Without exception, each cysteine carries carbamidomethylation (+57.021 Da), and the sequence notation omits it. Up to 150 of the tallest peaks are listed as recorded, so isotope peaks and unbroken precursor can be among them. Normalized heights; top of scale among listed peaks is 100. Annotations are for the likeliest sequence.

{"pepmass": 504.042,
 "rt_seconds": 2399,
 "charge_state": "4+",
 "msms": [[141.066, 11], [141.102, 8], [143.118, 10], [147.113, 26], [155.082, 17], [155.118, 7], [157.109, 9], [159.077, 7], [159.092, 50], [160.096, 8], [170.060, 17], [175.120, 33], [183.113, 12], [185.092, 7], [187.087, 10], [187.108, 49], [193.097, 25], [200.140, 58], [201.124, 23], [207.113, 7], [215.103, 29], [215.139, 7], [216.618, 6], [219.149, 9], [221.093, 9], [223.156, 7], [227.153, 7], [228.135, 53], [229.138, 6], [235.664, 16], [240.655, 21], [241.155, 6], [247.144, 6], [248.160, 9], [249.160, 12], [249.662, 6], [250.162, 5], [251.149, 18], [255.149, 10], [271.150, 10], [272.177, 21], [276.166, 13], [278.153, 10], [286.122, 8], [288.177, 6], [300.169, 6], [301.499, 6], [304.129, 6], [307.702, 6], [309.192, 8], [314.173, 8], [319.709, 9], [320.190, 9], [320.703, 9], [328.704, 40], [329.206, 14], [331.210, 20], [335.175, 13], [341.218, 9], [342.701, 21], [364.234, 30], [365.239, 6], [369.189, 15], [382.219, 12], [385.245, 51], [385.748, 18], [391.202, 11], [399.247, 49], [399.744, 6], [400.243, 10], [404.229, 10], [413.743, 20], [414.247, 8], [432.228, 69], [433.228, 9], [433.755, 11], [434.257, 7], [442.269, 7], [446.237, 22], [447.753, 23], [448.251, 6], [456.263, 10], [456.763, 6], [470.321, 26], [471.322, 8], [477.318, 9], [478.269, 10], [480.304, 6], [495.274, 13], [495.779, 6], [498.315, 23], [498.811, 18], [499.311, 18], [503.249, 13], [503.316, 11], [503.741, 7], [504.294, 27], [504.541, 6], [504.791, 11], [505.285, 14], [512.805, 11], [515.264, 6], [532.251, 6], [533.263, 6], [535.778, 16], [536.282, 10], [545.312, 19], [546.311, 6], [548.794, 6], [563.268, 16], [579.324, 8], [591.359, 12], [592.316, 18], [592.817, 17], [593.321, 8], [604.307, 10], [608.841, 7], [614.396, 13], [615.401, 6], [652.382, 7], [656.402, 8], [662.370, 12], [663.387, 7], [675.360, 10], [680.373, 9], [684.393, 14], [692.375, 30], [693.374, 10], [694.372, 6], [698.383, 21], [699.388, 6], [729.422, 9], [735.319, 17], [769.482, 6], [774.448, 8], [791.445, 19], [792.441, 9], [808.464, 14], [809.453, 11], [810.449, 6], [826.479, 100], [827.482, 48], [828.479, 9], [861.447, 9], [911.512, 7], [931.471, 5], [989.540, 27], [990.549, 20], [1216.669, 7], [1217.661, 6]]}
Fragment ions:
* 147.113 = y1
* 248.160 = y2
* 614.396 = y5
* 307.702 = y5(2+)
* 729.422 = y6
* 826.479 = y7
* 413.743 = y7(2+)
* 276.166 = y7(3+)
* 989.540 = y8
* 495.274 = y8(2+)
* 1216.669 = y10
* 608.841 = y10(2+)
* 271.150 = b3
* 399.247 = b4
* 498.315 = b5
* 684.393 = b6
* 342.701 = b6(2+)
* 911.512 = b8
* 456.263 = b8(2+)
* 512.805 = b9(2+)
* 808.464 = y7-H2O
* 809.453 = y7-NH3
* 382.219 = b4-NH3
* 480.304 = b5-H2O
* 240.655 = b5-H2O(2+)
* 447.753 = b8-NH3(2+)
* 470.321 = a5
* 656.402 = a6
* 341.218 = int(INI)
* 369.189 = int(PDR)
* 414.247 = int(KVW)
* 532.251 = int(YPDR)
* 579.324 = int(PDRPL)
* 680.373 = int(PDRPLT)
* 159.092 = imm W
* 160.096 = imm W M+1
* 241.155 = b5-H2O(2+) M+1
* 448.251 = b8-NH3(2+) M+1
* 456.763 = b8(2+) M+1
* 471.322 = a5 M+1
* 495.779 = y8(2+) M+1
* 615.401 = y5 M+1
* 827.482 = y7 M+1
* 828.479 = y7 M+2
* 990.549 = y8 M+1
* 1217.661 = y10 M+1
Proposed sequence: RGGKVWINIYPDRPLTK (0.99)
Mods: none
Chemical formula: C93H149N27O23
Intensity explained: 34%
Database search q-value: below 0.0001
Protein: Large ribosomal subunit protein uL16 (rplP, A0ABY6IAK6)
Position in protein: 60-76
Neutral mass: 2012.139 Da
Order not shown by the fragments: R1-G3, R13-L15

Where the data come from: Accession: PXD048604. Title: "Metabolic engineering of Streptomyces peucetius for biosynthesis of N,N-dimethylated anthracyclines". Organism: Streptomyces peucetius subsp. caesius. The peptides come from proteins digested with trypsin. Acquisition details: instrument Q Exactive HF, fragmentation HCD.